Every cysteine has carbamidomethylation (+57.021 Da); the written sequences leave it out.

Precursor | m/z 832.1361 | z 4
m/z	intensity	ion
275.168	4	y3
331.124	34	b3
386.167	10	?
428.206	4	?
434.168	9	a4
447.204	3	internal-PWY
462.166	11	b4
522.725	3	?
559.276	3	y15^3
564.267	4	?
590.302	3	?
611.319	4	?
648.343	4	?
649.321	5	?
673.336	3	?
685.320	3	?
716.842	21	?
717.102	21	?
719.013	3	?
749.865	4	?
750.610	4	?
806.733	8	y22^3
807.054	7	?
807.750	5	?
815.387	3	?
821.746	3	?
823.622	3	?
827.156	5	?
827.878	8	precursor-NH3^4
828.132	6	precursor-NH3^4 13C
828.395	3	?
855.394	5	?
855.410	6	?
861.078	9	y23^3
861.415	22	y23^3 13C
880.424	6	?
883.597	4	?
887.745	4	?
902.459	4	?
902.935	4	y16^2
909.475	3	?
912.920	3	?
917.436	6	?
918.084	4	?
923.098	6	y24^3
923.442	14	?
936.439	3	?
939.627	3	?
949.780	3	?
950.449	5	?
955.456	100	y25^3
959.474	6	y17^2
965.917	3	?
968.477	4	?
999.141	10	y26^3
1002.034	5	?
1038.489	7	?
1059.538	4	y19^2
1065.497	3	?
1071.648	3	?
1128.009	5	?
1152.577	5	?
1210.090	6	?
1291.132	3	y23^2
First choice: SENMPWYDGQTVLEHLEGLHSHDVFEAGK
Match probability: 90%
Mods: none | Molecular formula: C147H213N39O48S | Theoretical neutral mass: 3324.5146 Da | Mass error: +0.2 ppm | Matched intensity: 51% | Cleavages seen: 10 of 28 | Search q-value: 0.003 | Neutral mass: 3324.515 Da | Order not shown by the fragments: S1-N3, D8-Q10, T11-V12, H15-E26, A27-K29

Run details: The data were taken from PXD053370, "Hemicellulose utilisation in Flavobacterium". Source organism: Flavobacterium sp. F52. Conditions of this sample: strain: DSM2064 (UW101); material: whole cells; medium: minimal A medium with xyloglucan. Digestion was done with trypsin. What were the spectra measured on? Orbitrap Fusion.